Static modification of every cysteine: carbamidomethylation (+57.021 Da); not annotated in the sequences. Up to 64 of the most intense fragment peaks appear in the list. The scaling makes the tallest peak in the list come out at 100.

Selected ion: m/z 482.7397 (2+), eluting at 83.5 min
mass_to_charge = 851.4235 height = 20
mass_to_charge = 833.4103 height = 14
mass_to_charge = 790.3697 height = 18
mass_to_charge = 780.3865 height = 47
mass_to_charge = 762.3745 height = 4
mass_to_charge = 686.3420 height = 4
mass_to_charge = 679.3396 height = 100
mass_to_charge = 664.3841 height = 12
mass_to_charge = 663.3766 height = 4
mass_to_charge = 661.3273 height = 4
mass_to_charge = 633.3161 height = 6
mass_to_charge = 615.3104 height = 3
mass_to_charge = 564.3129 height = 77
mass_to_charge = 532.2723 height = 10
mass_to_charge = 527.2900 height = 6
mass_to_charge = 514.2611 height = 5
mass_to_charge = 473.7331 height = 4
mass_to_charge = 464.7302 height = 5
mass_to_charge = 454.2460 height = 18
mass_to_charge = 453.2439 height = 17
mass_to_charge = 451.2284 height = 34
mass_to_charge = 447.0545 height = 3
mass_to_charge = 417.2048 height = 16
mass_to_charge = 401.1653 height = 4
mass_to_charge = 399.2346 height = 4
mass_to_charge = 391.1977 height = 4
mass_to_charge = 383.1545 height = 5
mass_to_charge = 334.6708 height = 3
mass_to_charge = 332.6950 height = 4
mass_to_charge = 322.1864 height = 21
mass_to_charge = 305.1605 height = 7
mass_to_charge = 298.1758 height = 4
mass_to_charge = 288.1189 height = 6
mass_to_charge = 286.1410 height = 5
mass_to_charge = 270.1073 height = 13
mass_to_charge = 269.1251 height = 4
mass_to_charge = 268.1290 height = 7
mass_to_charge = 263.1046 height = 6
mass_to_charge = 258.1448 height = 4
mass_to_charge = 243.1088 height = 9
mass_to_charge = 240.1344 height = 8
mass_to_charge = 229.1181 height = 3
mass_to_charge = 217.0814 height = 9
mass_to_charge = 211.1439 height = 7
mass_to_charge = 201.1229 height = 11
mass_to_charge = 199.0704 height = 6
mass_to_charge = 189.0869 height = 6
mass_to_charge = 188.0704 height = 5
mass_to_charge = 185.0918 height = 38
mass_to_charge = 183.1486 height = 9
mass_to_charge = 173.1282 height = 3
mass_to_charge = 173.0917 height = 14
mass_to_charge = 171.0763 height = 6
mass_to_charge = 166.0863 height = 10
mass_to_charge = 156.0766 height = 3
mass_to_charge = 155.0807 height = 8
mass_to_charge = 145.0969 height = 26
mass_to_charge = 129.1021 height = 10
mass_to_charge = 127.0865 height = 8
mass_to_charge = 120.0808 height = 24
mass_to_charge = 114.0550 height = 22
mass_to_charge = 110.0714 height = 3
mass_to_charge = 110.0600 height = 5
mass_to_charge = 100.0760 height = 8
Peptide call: [+42.0106]-AATDLERF (confident)
Theoretical neutral mass: 963.4662 Da; Precursor mass error: -1.4 ppm; Share of listed intensity explained: 71%; Backbone bonds with an ion: 7 of 7; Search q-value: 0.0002; Taxon: Homo sapiens; Measured neutral mass: 963.465 Da
Fragment matches:
- 166.0863: y1
- 322.1864: y2
- 451.2284: y3
- 564.3129: y4
- 679.3396: y5
- 780.3865: y6
- 851.4235: y7
- 114.0550: b1
- 185.0918: b2
- 286.1410: b3
- 401.1653: b4
- 305.1605: y2-NH3
- 661.3273: y5-H2O
- 762.3745: y6-H2O
- 833.4103: y7-H2O
- 268.1290: b3-H2O
- 383.1545: b4-H2O
- 391.1977: b7-H2O++
- 258.1448: a3
- 473.7331: precursor-H2O++
- 145.0969: int. AT-CO
- 155.0807: int. AT-H2O
- 173.0917: int. AT
- 189.0869: int. TD-CO
- 199.0704: int. TD-H2O
- 201.1229: int. DL-CO
- 217.0814: int. TD
- 229.1181: int. DL
- 270.1073: int. ATD-H2O
- 288.1189: int. ATD
- 399.2346: int. LER
- 514.2611: int. DLER
- 120.0808: imm. F

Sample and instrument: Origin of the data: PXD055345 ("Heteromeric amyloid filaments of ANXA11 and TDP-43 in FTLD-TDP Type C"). The sample was prepared from Homo sapiens. Experimental condition: material: prefrontal cortex, sarkosyl-insoluble filament extract; clinical group: FTLD-TDP type C; extract: sarkosyl-insoluble, chymotrypsin digest; fraction: 1. Protein cleavage by chymotrypsin. MS instrument: Q Exactive Plus | fragmentation: HCD.